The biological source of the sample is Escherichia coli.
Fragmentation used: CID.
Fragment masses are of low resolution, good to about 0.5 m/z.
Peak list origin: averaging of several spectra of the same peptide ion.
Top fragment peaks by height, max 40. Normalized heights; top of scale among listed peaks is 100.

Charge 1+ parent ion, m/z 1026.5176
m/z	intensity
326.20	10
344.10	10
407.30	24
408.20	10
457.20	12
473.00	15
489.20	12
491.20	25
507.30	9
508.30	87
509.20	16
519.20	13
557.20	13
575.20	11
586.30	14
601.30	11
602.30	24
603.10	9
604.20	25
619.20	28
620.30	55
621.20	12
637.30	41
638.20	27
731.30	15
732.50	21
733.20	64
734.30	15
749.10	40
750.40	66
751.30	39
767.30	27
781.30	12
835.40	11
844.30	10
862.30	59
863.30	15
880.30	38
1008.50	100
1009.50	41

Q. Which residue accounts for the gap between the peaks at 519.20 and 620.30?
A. The gap equals 101.10 and corresponds to threonine (T), which has a residue mass of 101.05.

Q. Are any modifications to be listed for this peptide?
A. Negative.

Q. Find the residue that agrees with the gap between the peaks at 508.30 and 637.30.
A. For a gap of 129.00, the match is glutamate (E), with residue mass 129.04.

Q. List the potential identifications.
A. {"LYIETMEK": "99%"}

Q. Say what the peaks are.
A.
407.30 → y3
491.20 → y4-17 or a4
508.30 → y4
509.20 → y4 13C
519.20 → b4
602.30 → b5-18
619.20 → y5-18
620.30 → b5
621.20 → b5 13C
637.30 → y5
750.40 → y6
862.30 → b7-18
863.30 → b7-18 13C
880.30 → b7
1008.50 → prec-18